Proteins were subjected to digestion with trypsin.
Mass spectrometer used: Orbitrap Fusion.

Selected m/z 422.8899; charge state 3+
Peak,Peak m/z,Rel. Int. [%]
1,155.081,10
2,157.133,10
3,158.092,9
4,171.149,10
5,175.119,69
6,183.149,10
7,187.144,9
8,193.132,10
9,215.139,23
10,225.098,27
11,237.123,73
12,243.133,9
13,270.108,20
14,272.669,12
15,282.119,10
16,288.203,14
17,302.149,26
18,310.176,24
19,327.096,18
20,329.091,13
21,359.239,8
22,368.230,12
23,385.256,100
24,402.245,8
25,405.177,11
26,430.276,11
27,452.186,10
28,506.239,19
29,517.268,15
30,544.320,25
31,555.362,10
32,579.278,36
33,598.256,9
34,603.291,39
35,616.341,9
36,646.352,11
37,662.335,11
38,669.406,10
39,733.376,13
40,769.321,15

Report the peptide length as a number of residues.
Its length is 12 residues.

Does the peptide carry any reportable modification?
Modifications to report: none.

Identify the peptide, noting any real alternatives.
SHGSTQNGIPLR (very strong, 99%)

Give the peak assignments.
y1-NH3 at 158.092, y1 at 175.119, y3^2 at 193.132, b2 at 225.098, b3 at 282.119, y2 at 288.203, y3-NH3 at 368.230, y3 at 385.256, b5-H2O at 452.186, y5 at 555.362, b6 at 598.256, y6 at 669.406, b8 at 769.321

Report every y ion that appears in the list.
y1, y2, y3, y5 and y6.

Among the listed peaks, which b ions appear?
b2, b3, b6 and b8.

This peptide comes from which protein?
Sulfatase family protein (SPOA0121, Q5LLA5, Ruegeria pomeroyi), residues 68 to 79.

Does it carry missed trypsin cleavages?
It has none.